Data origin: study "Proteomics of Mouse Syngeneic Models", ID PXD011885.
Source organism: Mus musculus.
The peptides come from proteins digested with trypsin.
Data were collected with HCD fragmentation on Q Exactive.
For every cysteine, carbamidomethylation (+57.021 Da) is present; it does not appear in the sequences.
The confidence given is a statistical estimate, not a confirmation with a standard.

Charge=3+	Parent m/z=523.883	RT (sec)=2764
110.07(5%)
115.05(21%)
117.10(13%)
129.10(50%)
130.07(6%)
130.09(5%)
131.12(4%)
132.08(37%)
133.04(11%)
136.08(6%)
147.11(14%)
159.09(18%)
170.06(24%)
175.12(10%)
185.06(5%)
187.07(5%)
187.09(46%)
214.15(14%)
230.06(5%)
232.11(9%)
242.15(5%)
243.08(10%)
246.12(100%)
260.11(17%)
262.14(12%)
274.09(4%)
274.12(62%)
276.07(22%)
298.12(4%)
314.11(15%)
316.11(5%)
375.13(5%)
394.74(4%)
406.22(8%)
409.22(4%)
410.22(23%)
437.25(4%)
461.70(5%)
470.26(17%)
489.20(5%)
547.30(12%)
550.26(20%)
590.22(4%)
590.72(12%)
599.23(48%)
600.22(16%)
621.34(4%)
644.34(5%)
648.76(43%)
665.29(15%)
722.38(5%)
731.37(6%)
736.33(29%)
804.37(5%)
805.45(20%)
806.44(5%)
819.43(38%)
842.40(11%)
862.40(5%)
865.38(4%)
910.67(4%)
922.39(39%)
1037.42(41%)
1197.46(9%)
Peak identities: y1 +K (147.11) | y2 +D (262.14) | y4 +CK (550.26) | y5 +D (665.29) | y6 +A (736.33) | y7 +E (865.38) | y8 +G (922.39) | y8²⁺ (461.70) | y9 +D (1037.42) | y10 +C (1197.46) | y10²⁺ (599.23) | y11²⁺ +V (648.76) | b2 +SW (274.12) | y1-H2O (129.10) | y1-NH3 (130.09) | y10-NH3²⁺ (590.72) | a2 (246.12) | internal GE (187.07) | internal VC-CO (232.11) | internal VC (260.11) | internal CD (276.07) | internal VCD (375.13) | immonium C(cam) (133.04) | immonium W (159.09)
Candidates, best first:
#1 SWVCDGEADCKDK - 0.99
Modified residues: only the fixed ones | Elemental formula: C63H96N18O25S2 | Theoretical neutral mass: 1568.6235 Da | Bonds covered: 10 of 12 | Source protein: Low-density lipoprotein receptor (Ldlr, P35951) | Residues: 214-226 | Protein's organism: Mus musculus | Observed mass: 1568.627 Da | Stretches of unproven order: S1-W2, C10-K11